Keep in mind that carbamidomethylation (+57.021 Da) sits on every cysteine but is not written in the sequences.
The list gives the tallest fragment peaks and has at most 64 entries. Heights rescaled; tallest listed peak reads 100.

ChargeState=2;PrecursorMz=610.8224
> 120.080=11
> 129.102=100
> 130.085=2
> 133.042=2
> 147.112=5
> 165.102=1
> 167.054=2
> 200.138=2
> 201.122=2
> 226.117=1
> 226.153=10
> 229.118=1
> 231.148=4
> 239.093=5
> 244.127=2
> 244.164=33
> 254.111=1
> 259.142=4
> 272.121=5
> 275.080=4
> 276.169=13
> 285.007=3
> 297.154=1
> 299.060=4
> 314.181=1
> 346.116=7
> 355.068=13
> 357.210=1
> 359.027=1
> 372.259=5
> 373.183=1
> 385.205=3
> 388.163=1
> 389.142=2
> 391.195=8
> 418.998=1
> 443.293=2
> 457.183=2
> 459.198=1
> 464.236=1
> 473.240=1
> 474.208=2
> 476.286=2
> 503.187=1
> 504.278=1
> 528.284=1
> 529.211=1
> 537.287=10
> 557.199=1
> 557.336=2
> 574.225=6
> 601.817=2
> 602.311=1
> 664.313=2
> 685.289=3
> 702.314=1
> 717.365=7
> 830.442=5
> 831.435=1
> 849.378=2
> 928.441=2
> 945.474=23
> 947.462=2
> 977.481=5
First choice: FKDICNAKPK (99%)
PTMs: only the fixed ones; Theoretical neutral mass: 1219.6383 Da; Mass error: -6.6 ppm; Intensity explained: 82%; Bond coverage: 9 of 9; From protein: Antithrombin-III (antithrombin, Q9PTA8); Residues: 23-32; Taxon: Salmo salar; Residues the ladder does not order: none
Labelled peaks: 120.080 -> immonium F | 129.102 -> y1-H2O+ | 130.085 -> y1-NH3+ | 133.042 -> immonium C(cam) | 147.112 -> y1+ | 200.138 -> internal AK | 201.122 -> internal DI-CO | 226.153 -> y2-H2O+ | 229.118 -> internal DI | 244.127 -> internal KD | 244.164 -> y2+ | 259.142 -> b2-NH3+ | 275.080 -> internal CN | 276.169 -> b2+ | 314.181 -> internal NAK | 346.116 -> internal CNA | 357.210 -> internal KDI | 372.259 -> y3+ | 373.183 -> b3-H2O+ | 388.163 -> internal ICN | 391.195 -> b3+ | 443.293 -> y4+ | 459.198 -> internal ICNA | 464.236 -> y8-H2O++ | 473.240 -> y8++ | 474.208 -> internal CNAK | 476.286 -> a4+ | 503.187 -> internal DICN | 504.278 -> b4+ | 528.284 -> y9-H2O++ | 537.287 -> y9++ | 557.336 -> y5+ | 601.817 -> parent-H2O++ | 602.311 -> parent-NH3++ | 664.313 -> b5+ | 717.365 -> y6+ | 830.442 -> y7+ | 849.378 -> b7+ | 928.441 -> y8-NH3+ | 945.474 -> y8+ | 977.481 -> b8+

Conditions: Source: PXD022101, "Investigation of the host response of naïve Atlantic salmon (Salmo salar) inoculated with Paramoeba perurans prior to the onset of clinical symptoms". The biological material was derived from Salmo salar. Conditions of this sample: material: blood serum. Cleaved with trypsin. Acquired on Q Exactive with HCD.